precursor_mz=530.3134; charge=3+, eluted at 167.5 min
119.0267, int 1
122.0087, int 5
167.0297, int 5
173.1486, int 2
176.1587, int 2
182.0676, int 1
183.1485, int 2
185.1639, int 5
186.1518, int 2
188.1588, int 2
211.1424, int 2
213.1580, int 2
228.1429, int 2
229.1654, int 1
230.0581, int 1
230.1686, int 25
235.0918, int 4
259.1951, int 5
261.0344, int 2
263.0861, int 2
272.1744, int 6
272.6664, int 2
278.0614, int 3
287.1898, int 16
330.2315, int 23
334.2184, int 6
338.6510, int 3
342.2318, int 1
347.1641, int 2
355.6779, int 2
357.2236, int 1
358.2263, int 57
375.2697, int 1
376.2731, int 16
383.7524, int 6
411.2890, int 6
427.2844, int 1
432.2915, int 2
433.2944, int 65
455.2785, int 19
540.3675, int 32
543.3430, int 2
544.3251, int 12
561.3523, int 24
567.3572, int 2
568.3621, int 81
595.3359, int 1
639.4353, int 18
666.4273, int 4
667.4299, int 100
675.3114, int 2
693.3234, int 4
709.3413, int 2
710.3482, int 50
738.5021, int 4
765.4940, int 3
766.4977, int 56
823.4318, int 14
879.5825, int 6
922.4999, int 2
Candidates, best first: {"(tmt)-GAPLVVIC(mmts)QGK(tmt)": "99%"}
Monoisotopic mass: 1587.9246 Da
Backbone bonds with an ion: 10 of 10
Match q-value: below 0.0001
Ions assigned: b5+ at 667.4299 | b4+ at 568.3621 | y2+ at 433.2944 | b2+ at 358.2263 | b6+ at 766.4977 | y4+ at 710.3482 | a4+ at 540.3675 | intact tag at 230.1686 | y3+ at 561.3523 | a2+ at 330.2315 | b3+ at 455.2785 | a5+ at 639.4353 | b1+ at 287.1898 | y1+ at 376.2731 | y5+ at 823.4318 | y3-NH3+ at 544.3251 | b7+ at 879.5825 | LV-CO internal at 185.1639 | a1+ at 259.1951 | a6+ at 738.5021 | y4-NH3+ at 693.3234 | IC(mmts)-CO internal at 235.0918 | C(mmts)Q internal at 278.0614 | y3-H2O+ at 543.3430 | PL internal at 211.1424 | LV internal at 213.1580 | IC(mmts) internal at 263.0861 | PL-CO internal at 183.1485 | y4-NH3++ at 347.1641 | y6+ at 922.4999 | y4++ at 355.6779 | y3-NH3++ at 272.6664 | a3+ at 427.2844

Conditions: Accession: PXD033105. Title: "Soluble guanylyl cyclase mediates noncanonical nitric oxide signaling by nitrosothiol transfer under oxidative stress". The study's record names Mus musculus and Rattus norvegicus. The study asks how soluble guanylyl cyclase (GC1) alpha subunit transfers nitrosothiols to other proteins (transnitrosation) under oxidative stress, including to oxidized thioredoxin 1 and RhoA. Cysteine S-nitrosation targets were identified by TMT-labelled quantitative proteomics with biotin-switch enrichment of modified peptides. Peptides were generated by digestion with trypsin. MS instrument: Q Exactive HF.